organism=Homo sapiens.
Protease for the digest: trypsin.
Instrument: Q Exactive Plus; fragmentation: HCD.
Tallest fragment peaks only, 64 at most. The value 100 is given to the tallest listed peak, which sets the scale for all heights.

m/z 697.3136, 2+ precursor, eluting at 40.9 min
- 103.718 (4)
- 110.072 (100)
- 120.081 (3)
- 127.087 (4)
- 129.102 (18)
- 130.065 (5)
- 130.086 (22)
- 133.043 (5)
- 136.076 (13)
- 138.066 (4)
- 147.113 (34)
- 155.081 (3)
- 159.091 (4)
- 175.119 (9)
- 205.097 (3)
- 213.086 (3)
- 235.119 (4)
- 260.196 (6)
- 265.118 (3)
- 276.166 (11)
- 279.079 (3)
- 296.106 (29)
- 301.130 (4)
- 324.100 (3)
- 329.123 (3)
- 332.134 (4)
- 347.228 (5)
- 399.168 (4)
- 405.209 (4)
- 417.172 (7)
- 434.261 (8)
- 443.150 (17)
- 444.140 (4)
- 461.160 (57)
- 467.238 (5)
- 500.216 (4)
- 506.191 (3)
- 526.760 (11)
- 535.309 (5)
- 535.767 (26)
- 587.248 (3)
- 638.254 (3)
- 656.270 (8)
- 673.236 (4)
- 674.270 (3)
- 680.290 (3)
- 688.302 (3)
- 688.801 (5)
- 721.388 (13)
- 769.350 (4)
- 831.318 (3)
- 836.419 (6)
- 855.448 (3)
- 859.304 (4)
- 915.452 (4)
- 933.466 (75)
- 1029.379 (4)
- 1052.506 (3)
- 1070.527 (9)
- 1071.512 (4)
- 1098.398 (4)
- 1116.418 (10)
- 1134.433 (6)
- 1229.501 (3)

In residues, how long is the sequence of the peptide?
It contains 11 residues.

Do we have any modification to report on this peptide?
Yes, it bears carbamidomethylation on C1.

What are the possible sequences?
C[Carbamidomethyl]YHPDWTSSIK [99%]

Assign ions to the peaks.
  110.072 H immonium
  933.466 y8
  461.160 b3
  147.113 y1
  296.106 a2
  535.767 y9++
  130.086 y1-NH3
  129.102 y1-H2O
  443.150 b3-H2O
  136.076 Y immonium
  721.388 y6
  526.760 y9-H2O++
  1116.418 b9-H2O
  1070.527 y9
  434.261 y4
  260.196 y2
  836.419 y7
  1134.433 b9
  467.238 y8++
  688.801 precursor-NH3++
  535.309 y5
  133.043 a1
  347.228 y3
  500.216 int(PDWT)
  235.119 int(HP)
  915.452 y8-H2O
  301.130 int(YH)
  399.168 int(PDW)
  673.236 b5
  1029.379 b8-H2O
  159.091 W immonium
  688.302 precursor-H2O++
  1052.506 y9-H2O
  1229.501 b10-H2O
  213.086 int(PD)
  324.100 b2
  587.248 int(PDWTS)

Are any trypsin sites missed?
The peptide contains none.